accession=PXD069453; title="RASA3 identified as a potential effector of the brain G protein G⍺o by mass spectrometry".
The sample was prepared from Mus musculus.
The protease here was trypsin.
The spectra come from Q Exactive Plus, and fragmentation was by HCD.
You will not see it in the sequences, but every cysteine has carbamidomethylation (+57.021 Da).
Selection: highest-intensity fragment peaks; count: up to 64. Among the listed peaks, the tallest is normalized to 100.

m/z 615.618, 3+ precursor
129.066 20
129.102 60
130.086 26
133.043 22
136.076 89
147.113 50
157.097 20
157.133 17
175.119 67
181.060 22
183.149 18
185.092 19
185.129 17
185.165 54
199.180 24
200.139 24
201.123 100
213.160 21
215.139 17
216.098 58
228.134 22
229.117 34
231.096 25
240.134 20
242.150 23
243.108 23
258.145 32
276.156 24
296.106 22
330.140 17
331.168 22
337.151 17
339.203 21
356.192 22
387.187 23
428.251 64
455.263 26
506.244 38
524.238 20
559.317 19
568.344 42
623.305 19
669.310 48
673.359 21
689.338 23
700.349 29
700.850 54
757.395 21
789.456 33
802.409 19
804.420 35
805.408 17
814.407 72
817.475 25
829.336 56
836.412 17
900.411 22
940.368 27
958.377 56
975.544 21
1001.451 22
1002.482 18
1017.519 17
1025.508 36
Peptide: VLQNLSTMECYTEEK
Confidence: almost certain
PTMs: only the fixed ones | Molecular formula: C77H125N19O29S2 | Share of listed intensity explained: 36% | Organism: Mus musculus | Precursor neutral mass: 1843.832 Da
Assigned peaks:
147.113,y1
276.156,y2
506.244,y4
669.310,y5
829.336,y6
958.377,y7
213.160,b2
455.263,b4
568.344,b5
129.102,y1-H2O
130.086,y1-NH3
258.145,y2-H2O
387.187,y3-H2O
940.368,y7-H2O
185.165,a2
356.192,int. LQN
133.043,C(cam) immonium
136.076,Y immonium